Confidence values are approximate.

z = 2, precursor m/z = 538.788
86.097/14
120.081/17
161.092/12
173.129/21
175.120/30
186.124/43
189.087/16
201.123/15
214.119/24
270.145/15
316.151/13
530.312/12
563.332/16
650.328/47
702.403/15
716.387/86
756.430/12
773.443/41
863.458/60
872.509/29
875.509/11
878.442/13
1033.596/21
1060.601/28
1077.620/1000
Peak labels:
175.120 y1
716.387 y6
863.458 y7
214.119 b2
186.124 a2
120.081 F immonium
Call: NVFPNMKAR (probable)
PTMs: none
Chemical formula: C47H77N15O12S
Share of listed intensity explained: 16%
Bonds covered: 3 of 8
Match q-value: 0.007
Source protein: DNA-binding protein RFX7 (RFX7, Q2KHR2)
Residues: 156-164
Protein's organism: Homo sapiens

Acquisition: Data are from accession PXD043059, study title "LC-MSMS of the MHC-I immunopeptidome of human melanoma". The biological source of the sample is Homo sapiens. The sample: extract: MHC class I immunoprecipitated peptides. No protease was used to prepare these peptides. The mass spectrometer was orbitrap.